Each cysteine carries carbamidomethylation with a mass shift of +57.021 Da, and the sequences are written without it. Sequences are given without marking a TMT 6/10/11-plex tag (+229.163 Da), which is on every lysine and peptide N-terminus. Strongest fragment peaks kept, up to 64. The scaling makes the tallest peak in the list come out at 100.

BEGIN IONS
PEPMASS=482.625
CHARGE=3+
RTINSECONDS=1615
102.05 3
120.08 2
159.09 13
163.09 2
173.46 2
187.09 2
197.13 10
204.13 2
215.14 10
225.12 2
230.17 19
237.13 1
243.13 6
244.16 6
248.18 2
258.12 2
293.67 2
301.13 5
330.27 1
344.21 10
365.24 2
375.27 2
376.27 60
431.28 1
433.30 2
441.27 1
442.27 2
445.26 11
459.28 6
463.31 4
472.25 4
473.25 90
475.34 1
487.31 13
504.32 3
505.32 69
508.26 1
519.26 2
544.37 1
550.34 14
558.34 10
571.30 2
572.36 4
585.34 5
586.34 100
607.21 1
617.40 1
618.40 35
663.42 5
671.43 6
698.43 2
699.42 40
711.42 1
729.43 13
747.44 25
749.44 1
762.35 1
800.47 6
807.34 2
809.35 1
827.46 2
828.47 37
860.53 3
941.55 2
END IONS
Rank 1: NELIELEK, confident, 99%
Modifications: only the fixed ones
Calculated monoisotopic mass: 1444.8543 Da
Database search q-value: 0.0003
Measured neutral mass: 1444.853 Da
Marked peaks: [(102.05, "imm. E"), (215.14, "internal EL-CO"), (225.12, "internal EL-H2O"), (230.17, "intact tag"), (243.13, "internal EL"), (244.16, "y2-H2O^2+"), (344.21, "b1"), (376.27, "y1"), (445.26, "a2"), (473.25, "b2"), (487.31, "y6^2+"), (505.32, "y2"), (558.34, "a3"), (586.34, "b3"), (618.40, "y3"), (671.43, "a4"), (699.42, "b4"), (729.43, "y4-H2O"), (747.44, "y4"), (800.47, "a5"), (828.47, "b5"), (860.53, "y5"), (941.55, "b6")]

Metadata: Species: Arabidopsis thaliana. For digestion, trypsin was used. Acquired on Q Exactive with HCD.